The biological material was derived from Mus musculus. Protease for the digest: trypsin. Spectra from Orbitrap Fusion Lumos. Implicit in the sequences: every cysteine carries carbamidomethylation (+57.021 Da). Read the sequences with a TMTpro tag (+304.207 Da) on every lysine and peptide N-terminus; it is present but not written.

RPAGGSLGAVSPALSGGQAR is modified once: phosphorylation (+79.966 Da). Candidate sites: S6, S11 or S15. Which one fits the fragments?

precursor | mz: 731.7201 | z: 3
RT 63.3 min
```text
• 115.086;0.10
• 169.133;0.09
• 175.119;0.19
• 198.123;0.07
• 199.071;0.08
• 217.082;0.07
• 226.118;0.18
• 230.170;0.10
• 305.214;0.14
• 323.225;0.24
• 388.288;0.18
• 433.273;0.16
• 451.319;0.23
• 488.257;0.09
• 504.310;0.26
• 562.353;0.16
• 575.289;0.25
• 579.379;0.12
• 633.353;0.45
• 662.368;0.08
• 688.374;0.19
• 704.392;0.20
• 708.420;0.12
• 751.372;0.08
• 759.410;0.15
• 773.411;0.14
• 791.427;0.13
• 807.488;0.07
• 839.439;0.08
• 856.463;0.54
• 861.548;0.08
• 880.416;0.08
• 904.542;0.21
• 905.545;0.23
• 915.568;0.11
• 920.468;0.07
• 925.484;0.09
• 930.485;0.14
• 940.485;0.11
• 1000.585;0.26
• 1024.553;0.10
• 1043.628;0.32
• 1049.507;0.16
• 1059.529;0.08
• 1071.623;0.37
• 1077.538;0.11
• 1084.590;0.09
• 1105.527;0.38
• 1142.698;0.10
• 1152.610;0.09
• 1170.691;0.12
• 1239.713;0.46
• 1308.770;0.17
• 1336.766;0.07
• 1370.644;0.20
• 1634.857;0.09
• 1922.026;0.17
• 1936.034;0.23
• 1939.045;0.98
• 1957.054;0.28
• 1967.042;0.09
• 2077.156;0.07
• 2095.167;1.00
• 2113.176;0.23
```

Judged by y_6 at 575.289, y_7 at 688.374 and y_9 at 856.463, the fit is to S11 and not to S15. Checked against b_8 at 1000.585, b_9 at 1071.623 and b_10 at 1170.691: S11 fits, no fit for S6. Result: site S11, RPAGGSLGAVS(+79.97)PALSGGQAR.

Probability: 0.99
Interpreted peaks: 175.119 -> y_1 +R, 488.257 -> y_5, 575.289 -> y_6 +S, 688.374 -> y_7 +L, 759.410 -> y_8 +A, 856.463 -> y_9 +P, 1000.585 -> b_8, 1071.623 -> b_9 +A, 1170.691 -> b_10 +V, 839.439 -> y_9-NH3, 925.484 -> y_10-H3PO4, 1024.553 -> y_11-H3PO4, 1152.610 -> y_13-H3PO4, 633.353 -> y_14-H3PO4 2+, 1634.857 -> y_19-H3PO4, 1239.713 -> b_11-H3PO4, 1336.766 -> b_12-H3PO4, 1043.628 -> a_9, 1142.698 -> a_10, 226.118 -> PAG internal, 305.214 -> whole tag